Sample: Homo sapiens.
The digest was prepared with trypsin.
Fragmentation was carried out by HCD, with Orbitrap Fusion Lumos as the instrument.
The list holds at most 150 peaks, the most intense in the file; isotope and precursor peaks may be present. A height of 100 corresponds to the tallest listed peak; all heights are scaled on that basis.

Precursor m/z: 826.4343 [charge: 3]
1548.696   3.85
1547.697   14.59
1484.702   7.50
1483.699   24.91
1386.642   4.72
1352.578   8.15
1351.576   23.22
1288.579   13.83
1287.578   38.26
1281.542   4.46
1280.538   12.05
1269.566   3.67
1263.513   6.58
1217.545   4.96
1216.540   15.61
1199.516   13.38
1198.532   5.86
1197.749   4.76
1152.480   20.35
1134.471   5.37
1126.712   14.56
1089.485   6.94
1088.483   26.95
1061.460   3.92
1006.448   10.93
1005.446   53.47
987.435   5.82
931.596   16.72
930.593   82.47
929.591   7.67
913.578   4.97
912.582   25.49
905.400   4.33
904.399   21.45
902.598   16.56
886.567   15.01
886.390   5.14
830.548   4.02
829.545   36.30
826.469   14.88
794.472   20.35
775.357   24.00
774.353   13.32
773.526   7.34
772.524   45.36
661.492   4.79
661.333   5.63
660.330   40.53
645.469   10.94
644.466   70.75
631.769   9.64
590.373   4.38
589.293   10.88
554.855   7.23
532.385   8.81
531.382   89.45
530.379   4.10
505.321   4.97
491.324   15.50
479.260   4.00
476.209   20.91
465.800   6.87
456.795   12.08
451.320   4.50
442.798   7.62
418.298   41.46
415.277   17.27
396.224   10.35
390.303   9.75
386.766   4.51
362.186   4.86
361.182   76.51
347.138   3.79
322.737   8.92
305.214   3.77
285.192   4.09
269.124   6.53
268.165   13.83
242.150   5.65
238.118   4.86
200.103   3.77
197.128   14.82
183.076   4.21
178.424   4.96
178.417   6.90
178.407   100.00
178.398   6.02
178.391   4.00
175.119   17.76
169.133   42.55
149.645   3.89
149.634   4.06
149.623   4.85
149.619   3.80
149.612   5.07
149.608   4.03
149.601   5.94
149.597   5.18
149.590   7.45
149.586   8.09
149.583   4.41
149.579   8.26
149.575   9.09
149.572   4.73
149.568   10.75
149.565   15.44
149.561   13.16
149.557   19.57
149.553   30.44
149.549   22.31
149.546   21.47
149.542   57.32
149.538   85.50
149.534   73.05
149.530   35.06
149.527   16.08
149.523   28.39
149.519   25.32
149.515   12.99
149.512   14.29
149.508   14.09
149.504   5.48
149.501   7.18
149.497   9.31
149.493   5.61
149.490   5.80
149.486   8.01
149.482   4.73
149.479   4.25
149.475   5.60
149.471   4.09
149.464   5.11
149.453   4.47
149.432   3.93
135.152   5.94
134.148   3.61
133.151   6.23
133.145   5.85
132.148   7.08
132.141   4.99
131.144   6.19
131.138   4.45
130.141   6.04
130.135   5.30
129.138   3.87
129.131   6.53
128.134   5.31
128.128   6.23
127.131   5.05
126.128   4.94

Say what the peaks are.
  175.119 y1
  361.182 y3
  476.209 y4
  589.293 y5
  660.330 y6
  775.357 y7
  904.399 y8
  1005.446 y9
  1152.480 y10
  1280.538 y11
  1351.576 y12
  1547.697 y14
  774.353 y14^2
  418.298 b1
  531.382 b2
  644.466 b3
  772.524 b4
  829.545 b5
  930.593 b6
  1126.712 b8
  1197.749 b9
  886.390 y8-H2O
  987.435 y9-H2O
  1088.483 y10-CH4SO
  1134.471 y10-H2O
  1216.540 y11-CH4SO
  1263.513 y11-NH3
  631.769 y11-H2O^2
  1287.578 y12-CH4SO
  1386.642 y13-CH4SO
  1483.699 y14-CH4SO
  912.582 b6-H2O
  390.303 a1
  902.598 a6
  169.133 int PV-CO
  197.128 int PV
  200.103 int AQ
  242.150 int LQ
  268.165 int PVA
  347.138 int AQM[Oxidation]
  396.224 int PVAQ
  305.214 whole tag
  126.128 reporter ion
  127.131 reporter ion
  128.128 reporter ion
  128.134 reporter ion
  129.131 reporter ion
  129.138 reporter ion
  130.135 reporter ion
  130.141 reporter ion
  131.138 reporter ion
  131.144 reporter ion
  132.141 reporter ion
  132.148 reporter ion
  133.145 reporter ion
  133.151 reporter ion
  134.148 reporter ion
  135.152 reporter ion
  362.186 y3 iso1
  532.385 b2 iso1
  645.469 b3 iso1
  661.333 y6 iso1
  773.526 b4 iso1
  830.548 b5 iso1
  905.400 y8 iso1
  913.578 b6-H2O iso1
  931.596 b6 iso1
  1006.448 y9 iso1
  1089.485 y10-CH4SO iso1
  1217.545 y11-CH4SO iso1
  1281.542 y11 iso1
  1288.579 y12-CH4SO iso1
  1352.578 y12 iso1
  1484.702 y14-CH4SO iso1
  1548.696 y14 iso1

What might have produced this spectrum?
[TMTpro]-ILLQGTPVAQM[Oxidation]TEDAIDGER 0.99

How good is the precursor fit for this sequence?
By calculation the m/z is 826.4341, which means an error of +0.3 ppm.

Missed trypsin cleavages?
Zero missed sites.

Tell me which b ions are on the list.
b1, b2, b3, b4, b5, b6, b8 and b9.

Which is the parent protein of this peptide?
Complement C3 (C3, Q2UVX4, Bos taurus), residues 979 to 998.